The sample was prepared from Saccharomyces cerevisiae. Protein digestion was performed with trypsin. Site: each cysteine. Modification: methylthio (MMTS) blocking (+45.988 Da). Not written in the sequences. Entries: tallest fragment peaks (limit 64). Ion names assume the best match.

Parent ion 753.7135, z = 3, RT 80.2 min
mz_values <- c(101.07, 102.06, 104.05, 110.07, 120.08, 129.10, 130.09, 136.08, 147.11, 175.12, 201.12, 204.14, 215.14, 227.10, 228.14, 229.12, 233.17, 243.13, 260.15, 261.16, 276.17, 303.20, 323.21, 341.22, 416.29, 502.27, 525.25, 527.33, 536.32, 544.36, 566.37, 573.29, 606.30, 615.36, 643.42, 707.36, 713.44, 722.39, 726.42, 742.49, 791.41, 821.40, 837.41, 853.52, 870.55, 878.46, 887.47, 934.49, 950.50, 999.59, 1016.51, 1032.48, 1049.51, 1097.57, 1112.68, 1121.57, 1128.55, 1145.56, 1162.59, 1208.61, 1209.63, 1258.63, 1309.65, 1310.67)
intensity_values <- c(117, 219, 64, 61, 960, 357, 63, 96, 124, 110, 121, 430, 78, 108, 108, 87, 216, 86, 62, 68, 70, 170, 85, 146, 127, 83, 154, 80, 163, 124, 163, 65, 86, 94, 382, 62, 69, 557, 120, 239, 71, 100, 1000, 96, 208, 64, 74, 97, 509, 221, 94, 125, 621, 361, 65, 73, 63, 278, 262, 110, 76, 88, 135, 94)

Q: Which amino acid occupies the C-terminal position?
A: R = arginine.

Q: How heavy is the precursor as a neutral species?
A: Subtract 1.00728 from the m/z and multiply the result by 3: 2258.119 Da.

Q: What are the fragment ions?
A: 102.06 = immonium E, 110.07 = immonium H, 120.08 = immonium F, 175.12 = y1, 201.12 = internal-LD-CO, 215.14 = internal-LT, 228.14 = internal-NL, 229.12 = internal-LD, 233.17 = internal-IF-CO, 261.16 = internal-IF, 276.17 = y2, 525.25 = b10^2+, 536.32 = y4, 573.29 = b11-NH3^2+, 606.30 = b6, 722.39 = y6, 821.40 = b8, 837.41 = y7, 934.49 = b9, 950.50 = y8, 1032.48 = b10-NH3, 1049.51 = b10, 1097.57 = y9, 1145.56 = b11-NH3, 1162.59 = b11, 1309.65 = b12

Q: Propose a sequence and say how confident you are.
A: GNSPHLTNLDIFIDGEFLTR, 90%

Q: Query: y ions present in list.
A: y1, y2, y4, y6, y7, y8 and y9.

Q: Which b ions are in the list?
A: b6, b8, b9, b10, b11 and b12.

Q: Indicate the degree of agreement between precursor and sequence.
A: Computed m/z 753.7183, giving -6.4 ppm error.